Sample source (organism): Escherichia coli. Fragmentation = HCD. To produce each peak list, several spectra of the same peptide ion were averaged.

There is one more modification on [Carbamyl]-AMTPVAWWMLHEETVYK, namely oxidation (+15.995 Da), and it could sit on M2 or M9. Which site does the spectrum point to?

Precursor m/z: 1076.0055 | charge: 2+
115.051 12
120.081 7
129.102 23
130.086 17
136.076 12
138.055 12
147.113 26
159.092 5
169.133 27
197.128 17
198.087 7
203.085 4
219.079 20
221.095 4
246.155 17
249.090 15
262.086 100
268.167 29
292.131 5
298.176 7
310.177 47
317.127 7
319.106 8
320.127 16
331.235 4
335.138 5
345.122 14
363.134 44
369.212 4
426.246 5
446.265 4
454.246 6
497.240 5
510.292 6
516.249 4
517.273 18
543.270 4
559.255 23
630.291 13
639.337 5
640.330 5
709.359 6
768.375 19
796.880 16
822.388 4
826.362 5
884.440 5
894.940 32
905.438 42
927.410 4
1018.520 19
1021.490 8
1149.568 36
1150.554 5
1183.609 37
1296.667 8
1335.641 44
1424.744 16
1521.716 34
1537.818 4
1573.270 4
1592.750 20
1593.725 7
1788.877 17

Modification at M2 explains b2 at 262.086, b3 at 363.134 and y10 at 1335.641; modification at M9 does not. Position of the modification: M2. Written out: [Carbamyl]-AM[Oxidation]TPVAWWMLHEETVYK.

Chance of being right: 99%
Matched peaks:
* 147.113 = y1
* 310.177 = y2
* 510.292 = y4
* 639.337 = y5
* 768.375 = y6
* 905.438 = y7
* 1018.520 = y8
* 1149.568 = y9
* 1335.641 = y10
* 1521.716 = y11
* 1592.750 = y12
* 796.880 = y12++
* 1788.877 = y14
* 894.940 = y14++
* 115.051 = b1
* 262.086 = b2
* 363.134 = b3
* 559.255 = b5
* 630.291 = b6
* 129.102 = y1-H2O
* 130.086 = y1-NH3
* 198.087 = b2-CH4SO
* 345.122 = b3-H2O
* 335.138 = a3
* 169.133 = internal-PV-CO
* 197.128 = internal-PV
* 221.095 = internal-M[Oxidation]T-CO
* 249.090 = internal-M[Oxidation]T
* 268.167 = internal-PVA
* 298.176 = internal-TPV
* 369.212 = internal-TPVA
* 454.246 = internal-PVAW
* 543.270 = internal-VAWW
* 640.330 = internal-PVAWW
* 136.076 = imm. Y
* 159.092 = imm. W
* 1150.554 = y9 13C